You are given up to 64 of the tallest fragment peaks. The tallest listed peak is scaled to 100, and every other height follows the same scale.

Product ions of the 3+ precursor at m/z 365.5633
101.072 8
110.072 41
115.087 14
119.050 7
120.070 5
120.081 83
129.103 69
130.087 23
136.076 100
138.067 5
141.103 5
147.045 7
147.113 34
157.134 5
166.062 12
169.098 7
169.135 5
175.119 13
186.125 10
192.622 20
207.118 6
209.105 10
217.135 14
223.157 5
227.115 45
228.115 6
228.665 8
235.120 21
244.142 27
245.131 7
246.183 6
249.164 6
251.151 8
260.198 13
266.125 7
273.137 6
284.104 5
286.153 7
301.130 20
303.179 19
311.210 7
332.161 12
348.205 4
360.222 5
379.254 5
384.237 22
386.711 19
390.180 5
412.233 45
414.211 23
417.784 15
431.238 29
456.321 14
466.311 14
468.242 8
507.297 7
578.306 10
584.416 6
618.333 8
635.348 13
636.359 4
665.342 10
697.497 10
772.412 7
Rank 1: YPHLKPVLK (99%)
PTMs: none | Formula: C54H87N13O11 | Monoisotopic mass: 1093.6648 Da | Mass error: +3.0 ppm | Organism: Saccharomyces cerevisiae | Neutral mass: 1093.668 Da | Order taken from the database: P6-V7
Matched peaks:
101.072 8 ?
110.072 41 imm. H
115.087 14 ?
119.050 7 ?
120.070 5 ?
120.081 83 ?
129.103 69 y1-18
130.087 23 y1-17
136.076 100 imm. Y
138.067 5 ?
141.103 5 ?
147.045 7 ?
147.113 34 y1
157.134 5 ?
166.062 12 ?
169.098 7 ?
169.135 5 ?
175.119 13 ?
186.125 10 ?
192.622 20 ?
207.118 6 ?
209.105 10 ?
217.135 14 ?
223.157 5 ?
227.115 45 ?
228.115 6 ?
228.665 8 y4^2
235.120 21 ?
244.142 27 ?
245.131 7 ?
246.183 6 ?
249.164 6 ?
251.151 8 ?
260.198 13 y2
266.125 7 ?
273.137 6 ?
284.104 5 ?
286.153 7 ?
301.130 20 ?
303.179 19 ?
311.210 7 y8^3
332.161 12 ?
348.205 4 int PHL
360.222 5 ?
379.254 5 ?
384.237 22 ?
386.711 19 ?
390.180 5 ?
412.233 45 ?
414.211 23 ?
417.784 15 y7^2
431.238 29 ?
456.321 14 y4
466.311 14 y8^2
468.242 8 ?
507.297 7 ?
578.306 10 ?
584.416 6 y5
618.333 8 ?
635.348 13 ?
636.359 4 ?
665.342 10 ?
697.497 10 y6
772.412 7 ?

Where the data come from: The sample comes from Saccharomyces cerevisiae. Sample details: material: mitochondria; genotype: wild type; method: Orbitrap Exploris 480, DDA positive mode. Peptides were produced with trypsin as the protease. The technique used to fragment the peptides was HCD.